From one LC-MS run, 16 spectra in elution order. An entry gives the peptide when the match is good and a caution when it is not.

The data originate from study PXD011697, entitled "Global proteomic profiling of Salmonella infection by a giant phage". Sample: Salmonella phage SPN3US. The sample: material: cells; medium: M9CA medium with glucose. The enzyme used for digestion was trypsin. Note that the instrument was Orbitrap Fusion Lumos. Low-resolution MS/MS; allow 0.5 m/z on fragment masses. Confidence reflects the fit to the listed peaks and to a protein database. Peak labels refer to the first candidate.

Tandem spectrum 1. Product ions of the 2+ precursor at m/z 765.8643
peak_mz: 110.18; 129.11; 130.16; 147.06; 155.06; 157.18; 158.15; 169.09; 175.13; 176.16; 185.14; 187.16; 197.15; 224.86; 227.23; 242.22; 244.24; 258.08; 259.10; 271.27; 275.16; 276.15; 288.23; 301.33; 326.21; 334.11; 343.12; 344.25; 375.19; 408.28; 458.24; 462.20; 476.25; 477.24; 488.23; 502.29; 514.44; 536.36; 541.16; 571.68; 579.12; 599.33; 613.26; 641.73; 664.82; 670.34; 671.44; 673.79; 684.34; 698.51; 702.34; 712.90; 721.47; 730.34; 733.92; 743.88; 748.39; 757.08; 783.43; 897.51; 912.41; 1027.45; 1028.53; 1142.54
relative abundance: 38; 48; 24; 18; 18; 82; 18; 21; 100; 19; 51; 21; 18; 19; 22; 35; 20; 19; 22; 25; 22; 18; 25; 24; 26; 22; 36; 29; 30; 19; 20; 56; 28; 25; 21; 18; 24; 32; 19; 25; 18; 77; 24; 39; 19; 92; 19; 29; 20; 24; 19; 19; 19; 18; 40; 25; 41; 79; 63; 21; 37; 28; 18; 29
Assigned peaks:
  175.13 y1
  288.23 y2
  375.19 y3
  462.20 y4
  599.33 y5
  670.34 y6
  783.43 y7
  912.41 y8
  1027.45 y9
  514.44 y9^2+
  1142.54 y10
  571.68 y10^2+
  673.79 y12^2+
  185.14 b2
  242.22 b3
  748.39 b7
  476.25 a5
  157.18 a2 or y1-H2O
  730.34 y13^2+ or b7-H2O
  757.08 prec-H2O^2+
  110.18 imm H
  671.44 y6 iso1
  1028.53 y9 iso1
Ranked matches:
#1 ALGM(ox)N(deam)DELAHSSIR - confident, 98%
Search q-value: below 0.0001; Residues the ladder does not order: A1-L2

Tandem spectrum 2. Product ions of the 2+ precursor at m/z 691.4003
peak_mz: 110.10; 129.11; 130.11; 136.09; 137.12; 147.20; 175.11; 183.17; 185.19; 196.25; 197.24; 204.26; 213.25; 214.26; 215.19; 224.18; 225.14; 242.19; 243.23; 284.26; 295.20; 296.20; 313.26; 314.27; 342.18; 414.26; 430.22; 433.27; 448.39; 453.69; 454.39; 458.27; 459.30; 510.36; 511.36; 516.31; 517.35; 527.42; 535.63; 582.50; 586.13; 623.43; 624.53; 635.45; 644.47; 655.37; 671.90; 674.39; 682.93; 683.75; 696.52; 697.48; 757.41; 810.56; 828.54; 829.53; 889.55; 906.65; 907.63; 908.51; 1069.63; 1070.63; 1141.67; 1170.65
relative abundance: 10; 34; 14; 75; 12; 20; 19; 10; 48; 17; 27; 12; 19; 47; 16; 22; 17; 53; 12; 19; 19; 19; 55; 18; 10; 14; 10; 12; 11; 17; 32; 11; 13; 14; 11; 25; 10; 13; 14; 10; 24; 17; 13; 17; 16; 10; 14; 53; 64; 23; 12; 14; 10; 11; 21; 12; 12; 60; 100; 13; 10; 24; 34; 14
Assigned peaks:
  147.20 y1
  284.26 y2
  582.50 y4
  696.52 y5
  906.65 y7
  1069.63 y8
  535.63 y8^2+
  242.19 b2
  313.26 b3
  129.11 y1-H2O
  889.55 y7-NH3
  224.18 b2-H2O
  295.20 b3-H2O
  296.20 b3-NH3
  458.27 b4-H2O
  459.30 b4-NH3
  214.26 a2
  448.39 a4
  110.10 imm H
  136.09 imm Y
Ranked matches:
#1 QLAYPINK(cam)LHK - tentative, 55%
#2 QLAYPINKLH(cam)K - doubtful, 10%

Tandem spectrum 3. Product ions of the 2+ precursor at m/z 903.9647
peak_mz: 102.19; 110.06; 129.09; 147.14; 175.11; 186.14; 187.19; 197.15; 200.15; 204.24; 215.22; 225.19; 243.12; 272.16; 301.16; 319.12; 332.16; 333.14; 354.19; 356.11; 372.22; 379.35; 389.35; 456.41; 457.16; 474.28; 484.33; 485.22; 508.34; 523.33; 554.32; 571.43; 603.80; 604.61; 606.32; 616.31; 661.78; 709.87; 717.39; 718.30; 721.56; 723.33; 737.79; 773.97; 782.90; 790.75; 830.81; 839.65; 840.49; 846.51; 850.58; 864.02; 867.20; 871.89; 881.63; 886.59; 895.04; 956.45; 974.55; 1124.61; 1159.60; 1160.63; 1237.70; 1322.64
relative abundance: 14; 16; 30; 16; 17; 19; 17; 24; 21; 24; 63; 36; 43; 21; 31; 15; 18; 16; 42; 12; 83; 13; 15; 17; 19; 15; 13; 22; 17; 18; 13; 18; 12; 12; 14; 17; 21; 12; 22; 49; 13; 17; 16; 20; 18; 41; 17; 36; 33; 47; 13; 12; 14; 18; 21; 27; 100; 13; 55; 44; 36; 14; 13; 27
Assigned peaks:
  147.14 y1
  204.24 y2
  333.14 y3
  717.39 y6
  846.51 y7
  974.55 y8
  1159.60 y9
  1322.64 y10
  661.78 y10^2+
  718.30 y11^2+
  782.90 y12^2+
  839.65 y13^2+
  243.12 b2
  372.22 b3
  485.22 b4
  129.09 y1-H2O
  186.14 y2-H2O
  956.45 y8-H2O
  225.19 b2-H2O
  354.19 b3-H2O
  102.19 a1
  215.22 a2
  895.04 prec-H2O^2+
  1160.63 y9 iso1
Ranked matches:
#1 EIEIYK(cam)QELRDEGK - leaning, 75%

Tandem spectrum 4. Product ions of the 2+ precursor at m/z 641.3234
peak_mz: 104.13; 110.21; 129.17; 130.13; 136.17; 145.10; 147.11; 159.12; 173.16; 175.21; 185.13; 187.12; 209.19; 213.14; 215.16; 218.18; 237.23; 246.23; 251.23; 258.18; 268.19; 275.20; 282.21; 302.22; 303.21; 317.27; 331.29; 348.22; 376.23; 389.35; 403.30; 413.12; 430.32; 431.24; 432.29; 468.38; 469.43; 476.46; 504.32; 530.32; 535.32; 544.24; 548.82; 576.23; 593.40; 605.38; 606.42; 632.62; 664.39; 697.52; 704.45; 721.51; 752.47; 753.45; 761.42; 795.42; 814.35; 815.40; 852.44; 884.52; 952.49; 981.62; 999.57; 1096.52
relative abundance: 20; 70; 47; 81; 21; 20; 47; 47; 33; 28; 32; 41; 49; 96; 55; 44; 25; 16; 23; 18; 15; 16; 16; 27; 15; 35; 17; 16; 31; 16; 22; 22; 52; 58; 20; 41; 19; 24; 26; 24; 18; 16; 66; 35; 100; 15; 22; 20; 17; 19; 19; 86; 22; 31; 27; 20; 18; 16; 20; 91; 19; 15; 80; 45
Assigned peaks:
  147.11 y1
  218.18 y2
  331.29 y3
  468.38 y4
  605.38 y5
  752.47 y6
  215.16 b2
  302.22 b3
  431.24 b4
  530.32 b5
  814.35 b7
  476.46 b8^2+
  129.17 y1-H2O
  413.12 b4-H2O
  130.13 a1
  187.12 a2
  403.30 a4
  632.62 prec-H2O^2+
  104.13 imm M
  110.21 imm H
  432.29 b4 iso1
Ranked matches:
#1 (+26)-MGSEVFHHLAK - leaning, 65%

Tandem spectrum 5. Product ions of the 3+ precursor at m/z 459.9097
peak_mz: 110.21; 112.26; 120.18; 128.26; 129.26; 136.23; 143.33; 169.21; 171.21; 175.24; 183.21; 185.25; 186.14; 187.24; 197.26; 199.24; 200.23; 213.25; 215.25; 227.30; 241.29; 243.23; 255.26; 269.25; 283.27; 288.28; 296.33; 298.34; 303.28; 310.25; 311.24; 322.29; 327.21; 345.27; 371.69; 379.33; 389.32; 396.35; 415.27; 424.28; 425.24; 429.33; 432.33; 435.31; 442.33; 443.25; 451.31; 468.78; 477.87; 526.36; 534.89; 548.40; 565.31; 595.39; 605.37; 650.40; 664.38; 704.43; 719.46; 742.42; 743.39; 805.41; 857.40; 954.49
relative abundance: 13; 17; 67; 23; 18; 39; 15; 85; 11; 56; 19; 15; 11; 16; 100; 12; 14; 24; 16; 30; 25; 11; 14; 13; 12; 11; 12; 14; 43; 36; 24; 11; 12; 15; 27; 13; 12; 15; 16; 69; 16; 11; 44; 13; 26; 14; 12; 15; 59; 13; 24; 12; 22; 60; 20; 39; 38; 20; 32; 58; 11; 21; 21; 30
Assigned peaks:
  175.24 y1
  303.28 y2
  432.33 y3
  595.39 y4
  298.34 y4^2+
  742.42 y5
  371.69 y5^2+
  857.40 y6
  429.33 y6^2+
  954.49 y7
  477.87 y7^2+
  534.89 y8^2+
  197.26 b2
  310.25 b3
  424.28 b4
  415.27 y3-NH3
  112.26 a1
  169.21 a2
  396.35 a4
  120.18 imm F
  136.23 imm Y
  425.24 b4 iso1
  743.39 y5 iso1
Ranked matches:
#1 (+26)-LGINPDFYEKR - fairly confident, 90%
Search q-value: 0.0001; Residues the ladder does not order: L1-G2

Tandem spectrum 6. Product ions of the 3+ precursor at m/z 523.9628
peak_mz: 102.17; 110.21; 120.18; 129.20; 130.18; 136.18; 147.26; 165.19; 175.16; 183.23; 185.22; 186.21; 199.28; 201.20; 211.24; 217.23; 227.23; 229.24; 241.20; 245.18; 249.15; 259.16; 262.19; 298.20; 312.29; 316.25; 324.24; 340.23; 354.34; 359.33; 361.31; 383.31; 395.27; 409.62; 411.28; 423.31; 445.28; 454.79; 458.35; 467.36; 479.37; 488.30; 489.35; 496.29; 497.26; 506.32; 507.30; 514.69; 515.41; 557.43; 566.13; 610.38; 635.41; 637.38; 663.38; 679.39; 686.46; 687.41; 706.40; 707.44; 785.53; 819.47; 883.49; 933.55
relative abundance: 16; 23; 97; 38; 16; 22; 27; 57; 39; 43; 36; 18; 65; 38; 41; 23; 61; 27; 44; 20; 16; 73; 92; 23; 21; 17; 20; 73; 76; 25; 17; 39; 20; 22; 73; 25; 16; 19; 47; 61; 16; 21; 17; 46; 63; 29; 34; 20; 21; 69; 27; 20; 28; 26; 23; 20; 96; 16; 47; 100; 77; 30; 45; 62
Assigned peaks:
  175.16 y1
  312.29 y2
  383.31 y3
  497.26 y5
  249.15 y5^2+
  610.38 y6
  707.44 y7
  354.34 y7^2+
  933.55 y9
  467.36 y9^2+
  227.23 b2
  324.24 b3
  411.28 b4
  637.38 b6
  566.13 b11^2+
  479.37 y5-H2O
  819.47 y8-NH3
  663.38 y13-H2O^2+
  506.32 b5-H2O
  199.28 a2
  423.31 b8-H2O^2+ or y4-NH3
  110.21 imm H
Ranked matches:
#1 LID(-h2o)SIIPEPLGGAHR - leaning, 80%
#2 LIDS(-h2o)IIPEPLGGAHR - doubtful, 10%

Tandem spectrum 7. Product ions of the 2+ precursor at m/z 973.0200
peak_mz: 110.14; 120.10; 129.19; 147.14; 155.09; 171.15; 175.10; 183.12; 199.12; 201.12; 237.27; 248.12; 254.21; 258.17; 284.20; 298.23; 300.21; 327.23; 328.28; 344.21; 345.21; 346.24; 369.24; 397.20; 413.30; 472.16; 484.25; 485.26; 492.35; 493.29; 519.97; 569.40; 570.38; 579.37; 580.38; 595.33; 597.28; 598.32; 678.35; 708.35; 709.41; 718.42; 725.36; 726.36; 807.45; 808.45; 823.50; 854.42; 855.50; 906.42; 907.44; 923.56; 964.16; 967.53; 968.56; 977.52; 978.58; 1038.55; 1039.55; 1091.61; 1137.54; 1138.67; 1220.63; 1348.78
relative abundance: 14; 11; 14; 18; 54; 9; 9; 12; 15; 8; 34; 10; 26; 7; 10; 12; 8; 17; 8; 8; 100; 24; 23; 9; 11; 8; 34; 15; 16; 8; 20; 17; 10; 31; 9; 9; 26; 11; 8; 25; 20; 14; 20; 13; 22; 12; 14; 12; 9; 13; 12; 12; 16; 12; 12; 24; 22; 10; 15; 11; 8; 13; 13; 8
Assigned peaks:
  147.14 y1
  248.12 y2
  345.21 y3
  492.35 y4
  579.37 y5
  807.45 y7
  906.42 y8
  977.52 y9
  485.26 b4
  598.32 b5
  726.36 b6
  1039.55 b9
  1138.67 b10
  129.19 y1-H2O
  327.23 y3-H2O
  1220.63 b11-NH3
  1348.78 b12-H2O
  708.35 y6 or b6-H2O
  964.16 prec-H2O^2+
  120.10 imm F
  808.45 y7 iso1
Ranked matches:
#1 (fo)-VKNDLQELAVVESFPTK - leaning, 65%
#2 VK(fo)NDLQELAVVESFPTK - doubtful, 5%

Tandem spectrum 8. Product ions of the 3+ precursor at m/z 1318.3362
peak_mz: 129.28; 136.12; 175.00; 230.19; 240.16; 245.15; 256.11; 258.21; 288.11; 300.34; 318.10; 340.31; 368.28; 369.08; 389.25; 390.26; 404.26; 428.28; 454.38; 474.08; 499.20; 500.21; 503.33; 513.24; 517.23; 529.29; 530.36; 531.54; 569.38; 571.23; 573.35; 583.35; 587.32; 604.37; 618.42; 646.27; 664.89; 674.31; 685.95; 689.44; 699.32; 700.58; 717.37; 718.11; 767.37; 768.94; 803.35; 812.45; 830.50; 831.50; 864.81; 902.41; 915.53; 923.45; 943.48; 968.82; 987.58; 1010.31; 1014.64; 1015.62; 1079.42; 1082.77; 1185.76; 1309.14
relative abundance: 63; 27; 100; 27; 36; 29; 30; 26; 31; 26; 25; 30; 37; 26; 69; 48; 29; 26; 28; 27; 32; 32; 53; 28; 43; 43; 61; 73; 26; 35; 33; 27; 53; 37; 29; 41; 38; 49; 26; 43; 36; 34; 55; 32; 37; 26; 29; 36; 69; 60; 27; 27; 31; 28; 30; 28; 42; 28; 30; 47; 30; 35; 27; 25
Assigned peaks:
  175.00 y1
  587.32 y4
  674.31 y5
  915.53 y7
  230.19 b2
  404.26 b4
  517.23 b5
  604.37 b6
  717.37 b7
  830.50 b8
  1014.64 b10
  685.95 b14^2+
  767.37 b22^3+
  864.81 b24^3+
  569.38 y4-H2O
  812.45 b8-H2O
  136.12 imm Y
Ranked matches:
#1 KTSSLSILAIAGVEPYQEKPGEEYMNEAQLSHFKR via the M+2 peak - leaning, 75%
#2 KTSSLSILAIAGVEPYQEKPGEEYMN(deam)EAQLSHFKR via the M+1 peak - doubtful, 10%

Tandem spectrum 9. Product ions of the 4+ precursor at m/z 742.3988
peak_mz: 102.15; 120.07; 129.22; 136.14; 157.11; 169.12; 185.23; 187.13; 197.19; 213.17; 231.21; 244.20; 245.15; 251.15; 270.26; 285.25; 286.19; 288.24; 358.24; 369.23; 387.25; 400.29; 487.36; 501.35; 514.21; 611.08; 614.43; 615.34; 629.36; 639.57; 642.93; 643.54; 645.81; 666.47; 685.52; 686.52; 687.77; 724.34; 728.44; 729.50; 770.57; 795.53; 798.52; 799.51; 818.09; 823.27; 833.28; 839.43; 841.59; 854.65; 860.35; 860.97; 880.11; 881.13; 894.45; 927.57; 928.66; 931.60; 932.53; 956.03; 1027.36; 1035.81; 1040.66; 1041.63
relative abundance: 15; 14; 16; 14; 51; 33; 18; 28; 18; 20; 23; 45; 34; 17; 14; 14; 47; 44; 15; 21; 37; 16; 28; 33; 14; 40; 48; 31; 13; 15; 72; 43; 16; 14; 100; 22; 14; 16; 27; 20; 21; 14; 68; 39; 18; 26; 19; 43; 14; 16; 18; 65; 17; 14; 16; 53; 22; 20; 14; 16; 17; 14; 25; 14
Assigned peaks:
  514.21 y4
  629.36 y5
  927.57 y7
  728.44 y12^2+
  841.59 y14^2+
  487.36 b4
  157.11 y1-H2O
  724.34 y6-H2O
  120.07 imm F
  136.14 imm Y
  928.66 y7 iso1
Ranked matches:
#1 YPLLYSFC(cam)LQILETLGQK(cam)LDLEPR - doubtful, 35%

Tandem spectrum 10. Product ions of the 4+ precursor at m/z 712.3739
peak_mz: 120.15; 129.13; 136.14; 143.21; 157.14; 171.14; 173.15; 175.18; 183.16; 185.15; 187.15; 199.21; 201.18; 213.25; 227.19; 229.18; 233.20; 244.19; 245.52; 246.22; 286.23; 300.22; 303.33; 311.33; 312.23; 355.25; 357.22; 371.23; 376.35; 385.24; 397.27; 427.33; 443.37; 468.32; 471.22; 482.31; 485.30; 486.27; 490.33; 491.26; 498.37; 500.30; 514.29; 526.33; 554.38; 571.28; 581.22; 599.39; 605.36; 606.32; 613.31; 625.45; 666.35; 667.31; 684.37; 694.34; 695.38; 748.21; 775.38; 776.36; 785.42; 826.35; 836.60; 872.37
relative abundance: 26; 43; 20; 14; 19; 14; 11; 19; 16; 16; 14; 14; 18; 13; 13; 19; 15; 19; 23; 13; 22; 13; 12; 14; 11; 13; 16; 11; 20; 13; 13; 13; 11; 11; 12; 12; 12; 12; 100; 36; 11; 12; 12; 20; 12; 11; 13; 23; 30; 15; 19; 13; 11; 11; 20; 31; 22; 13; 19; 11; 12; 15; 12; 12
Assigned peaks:
  175.18 y1
  490.33 y4
  605.36 y5
  303.33 y5^2+
  775.38 y7
  427.33 b4
  526.33 b5
  625.45 b6
  785.42 b7
  498.37 a5
  157.14 y1-H2O or b3^2+
  120.15 imm F
  491.26 y4 iso1
  606.32 y5 iso1
  776.36 y7 iso1
Ranked matches:
#1 KSPNVVC(cam)SLETVDKLITDAGIDPAFR via the M+1 peak - fairly confident, 90%
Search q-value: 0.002; Residues the ladder does not order: K1-N4, S8-A19, G20-I21, P23-F25

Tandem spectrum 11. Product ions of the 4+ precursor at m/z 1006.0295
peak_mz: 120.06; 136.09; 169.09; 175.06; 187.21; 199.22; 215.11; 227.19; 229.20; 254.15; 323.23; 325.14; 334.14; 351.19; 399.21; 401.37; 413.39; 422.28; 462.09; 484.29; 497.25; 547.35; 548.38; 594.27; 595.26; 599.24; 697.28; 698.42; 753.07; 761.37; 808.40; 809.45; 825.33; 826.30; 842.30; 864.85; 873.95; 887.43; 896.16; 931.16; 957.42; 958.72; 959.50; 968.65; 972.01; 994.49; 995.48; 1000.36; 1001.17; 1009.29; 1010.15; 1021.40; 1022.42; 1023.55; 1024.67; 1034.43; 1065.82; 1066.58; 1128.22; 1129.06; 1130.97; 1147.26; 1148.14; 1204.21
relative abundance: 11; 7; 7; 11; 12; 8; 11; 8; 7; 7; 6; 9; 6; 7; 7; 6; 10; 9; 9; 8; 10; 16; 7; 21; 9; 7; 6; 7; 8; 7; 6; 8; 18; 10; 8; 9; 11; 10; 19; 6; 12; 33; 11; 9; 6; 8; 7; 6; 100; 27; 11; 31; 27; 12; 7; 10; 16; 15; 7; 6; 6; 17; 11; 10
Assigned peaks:
  175.06 y1
  547.35 y5
  753.07 y14^2+
  809.45 y15^2+
  958.72 y18^2+
  1009.29 y19^2+
  1065.82 y20^2+
  1147.26 y21^2+
  227.19 b2
  697.28 b6
  825.33 b7
  462.09 b8^2+
  1021.40 b9
  199.22 a2
  413.39 b7^2+ or b4
  136.09 imm Y
  548.38 y5 iso1
  826.30 b7 iso1
Ranked matches:
#1 ILDAHM(ox)QPVPPGVAGDLYLTGIQLAQGYLGRPDLTASR via the M+1 peak - leaning, 80%
#2 ILDAHM(ox)QPVPPGVAGDLYLTGIQ(deam)LAQGYLGRPDLTASR - doubtful, 5%

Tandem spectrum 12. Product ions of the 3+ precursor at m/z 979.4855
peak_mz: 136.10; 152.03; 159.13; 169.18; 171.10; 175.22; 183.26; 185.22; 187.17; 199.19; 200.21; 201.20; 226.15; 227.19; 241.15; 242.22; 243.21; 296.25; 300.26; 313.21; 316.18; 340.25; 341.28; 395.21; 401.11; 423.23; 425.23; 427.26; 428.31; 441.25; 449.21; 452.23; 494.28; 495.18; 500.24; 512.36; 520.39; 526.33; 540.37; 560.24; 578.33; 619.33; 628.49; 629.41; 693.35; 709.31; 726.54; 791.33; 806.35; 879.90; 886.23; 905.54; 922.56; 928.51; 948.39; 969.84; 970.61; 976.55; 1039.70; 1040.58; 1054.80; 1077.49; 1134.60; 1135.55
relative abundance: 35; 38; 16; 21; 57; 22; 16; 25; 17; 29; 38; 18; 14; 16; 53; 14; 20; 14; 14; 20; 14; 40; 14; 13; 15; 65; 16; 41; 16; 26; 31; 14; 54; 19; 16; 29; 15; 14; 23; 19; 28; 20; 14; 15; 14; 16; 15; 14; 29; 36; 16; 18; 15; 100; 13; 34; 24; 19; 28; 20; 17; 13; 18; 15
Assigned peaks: no assignments
Ranked matches: no peptide assigned

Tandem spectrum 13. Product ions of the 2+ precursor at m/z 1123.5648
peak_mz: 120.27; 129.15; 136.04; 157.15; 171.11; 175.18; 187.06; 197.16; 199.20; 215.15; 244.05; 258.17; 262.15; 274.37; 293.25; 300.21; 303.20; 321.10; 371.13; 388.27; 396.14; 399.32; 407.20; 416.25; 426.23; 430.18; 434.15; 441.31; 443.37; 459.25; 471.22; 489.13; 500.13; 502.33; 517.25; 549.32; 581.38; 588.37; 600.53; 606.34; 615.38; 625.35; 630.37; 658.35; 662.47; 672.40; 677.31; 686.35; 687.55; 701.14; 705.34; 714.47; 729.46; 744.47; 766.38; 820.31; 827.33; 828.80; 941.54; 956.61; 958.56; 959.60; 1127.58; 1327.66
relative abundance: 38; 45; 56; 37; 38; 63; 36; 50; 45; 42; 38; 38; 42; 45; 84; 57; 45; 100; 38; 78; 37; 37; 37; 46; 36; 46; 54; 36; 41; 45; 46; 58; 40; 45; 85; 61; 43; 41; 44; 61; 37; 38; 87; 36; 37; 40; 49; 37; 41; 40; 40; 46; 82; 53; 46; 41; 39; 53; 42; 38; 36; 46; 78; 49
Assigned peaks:
  175.18 y1
  274.37 y2
  388.27 y3
  517.25 y4
  630.37 y5
  729.46 y6
  941.54 y8
  1127.58 y10
  1327.66 y12
  321.10 b2
  434.15 b3
  549.32 b4
  606.34 b5
  705.34 b6
  820.31 b7
  157.15 y1-H2O
  303.20 b2-H2O
  416.25 b3-H2O
  293.25 a2
  136.04 imm Y
Ranked matches:
#1 (ac)-DYLDGVDVAEGELVVLENVR - fairly confident, 90%
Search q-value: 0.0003; Residues the ladder does not order: D1-Y2, A9-E10, G11-E12, L13-V14

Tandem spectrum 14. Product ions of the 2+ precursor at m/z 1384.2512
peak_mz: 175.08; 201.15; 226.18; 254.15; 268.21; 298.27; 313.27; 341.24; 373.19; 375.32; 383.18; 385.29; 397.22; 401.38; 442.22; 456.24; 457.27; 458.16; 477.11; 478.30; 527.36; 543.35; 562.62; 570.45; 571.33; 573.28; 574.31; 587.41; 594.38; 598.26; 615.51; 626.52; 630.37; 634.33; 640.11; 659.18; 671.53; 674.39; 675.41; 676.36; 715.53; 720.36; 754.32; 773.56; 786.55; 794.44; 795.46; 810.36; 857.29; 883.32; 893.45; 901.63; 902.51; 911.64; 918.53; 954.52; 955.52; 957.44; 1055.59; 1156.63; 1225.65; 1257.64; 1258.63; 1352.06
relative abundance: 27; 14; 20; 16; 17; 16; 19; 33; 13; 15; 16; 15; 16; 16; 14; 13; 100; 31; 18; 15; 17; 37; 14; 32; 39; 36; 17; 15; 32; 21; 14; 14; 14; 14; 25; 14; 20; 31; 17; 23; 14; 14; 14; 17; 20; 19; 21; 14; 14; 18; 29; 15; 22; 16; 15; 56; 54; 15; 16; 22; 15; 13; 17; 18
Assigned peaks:
  175.08 y1
  457.27 y4
  570.45 y5
  671.53 y6
  954.52 y8
  1055.59 y9
  1156.63 y10
  1257.64 y11
  571.33 b6
  715.53 b8
  911.64 b10
  397.22 b4-H2O
  794.44 b9-H2O
  893.45 b10-H2O
  543.35 a6
  630.37 a7
  458.16 y4 iso1
Ranked matches:
#1 FGLPGVSGPVSLVIWTTTPWTLPANR via the M+1 peak - confident, 99%
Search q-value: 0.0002; Residues the ladder does not order: F1-V6, S7-G8, P9-V10, S11-W15, P19-W20, P23-N25

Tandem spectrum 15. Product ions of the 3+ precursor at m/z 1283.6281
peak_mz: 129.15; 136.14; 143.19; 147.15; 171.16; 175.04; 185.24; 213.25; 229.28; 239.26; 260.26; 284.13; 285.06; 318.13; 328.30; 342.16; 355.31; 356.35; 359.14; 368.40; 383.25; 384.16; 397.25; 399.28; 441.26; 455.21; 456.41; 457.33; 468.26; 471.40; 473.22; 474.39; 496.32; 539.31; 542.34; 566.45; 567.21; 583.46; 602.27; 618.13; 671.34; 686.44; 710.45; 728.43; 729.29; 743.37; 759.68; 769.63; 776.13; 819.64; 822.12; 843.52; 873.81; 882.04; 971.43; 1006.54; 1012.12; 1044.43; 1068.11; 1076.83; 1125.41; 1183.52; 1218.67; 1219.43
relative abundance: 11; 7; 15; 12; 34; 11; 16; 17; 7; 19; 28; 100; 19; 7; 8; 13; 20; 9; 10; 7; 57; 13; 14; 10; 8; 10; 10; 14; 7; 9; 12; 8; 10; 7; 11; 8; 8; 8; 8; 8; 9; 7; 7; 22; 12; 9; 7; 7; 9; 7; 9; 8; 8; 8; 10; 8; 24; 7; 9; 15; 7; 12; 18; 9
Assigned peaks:
  175.04 y1
  618.13 y10^2+
  822.12 y13^2+
  671.34 b5
  728.43 b6
  710.45 b6-H2O
  136.14 imm Y
Ranked matches:
#1 QLEHYGLHWDGDILWQSQRHDAYRDALAWLR - doubtful, 35%

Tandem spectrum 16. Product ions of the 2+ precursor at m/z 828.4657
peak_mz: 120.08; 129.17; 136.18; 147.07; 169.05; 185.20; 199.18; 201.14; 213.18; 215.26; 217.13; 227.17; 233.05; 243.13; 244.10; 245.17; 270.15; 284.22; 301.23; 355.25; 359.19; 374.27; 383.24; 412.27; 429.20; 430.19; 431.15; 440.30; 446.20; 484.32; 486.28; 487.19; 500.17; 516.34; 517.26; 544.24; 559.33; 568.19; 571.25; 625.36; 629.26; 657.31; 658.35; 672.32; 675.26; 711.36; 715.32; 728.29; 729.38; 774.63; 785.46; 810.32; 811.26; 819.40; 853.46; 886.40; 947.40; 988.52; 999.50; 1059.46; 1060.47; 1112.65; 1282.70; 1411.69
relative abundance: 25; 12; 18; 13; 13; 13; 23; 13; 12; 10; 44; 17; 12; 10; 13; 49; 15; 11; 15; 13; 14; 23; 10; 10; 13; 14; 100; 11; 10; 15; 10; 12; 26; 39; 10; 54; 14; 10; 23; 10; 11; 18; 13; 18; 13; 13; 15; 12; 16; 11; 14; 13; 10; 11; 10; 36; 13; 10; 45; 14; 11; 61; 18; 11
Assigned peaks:
  147.07 y1
  244.10 y2
  301.23 y3
  430.19 y4
  559.33 y5
  672.32 y6
  785.46 y7
  886.40 y8
  999.50 y9
  500.17 y9^2+
  1112.65 y10
  1282.70 y12
  1411.69 y13
  245.17 b2
  374.27 b3
  431.15 b4
  544.24 b5
  657.31 b6
  284.22 y3-NH3
  853.46 b8-H2O
  217.13 a2
  516.34 a5
  629.26 a6
  227.17 b2-H2O or y2-NH3
  819.40 prec-H2O^2+
  120.08 imm F
Ranked matches:
#1 (+26)-FAEGILLTLIEEGPK - fairly confident, 85%
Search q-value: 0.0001; Residues the ladder does not order: F1-A2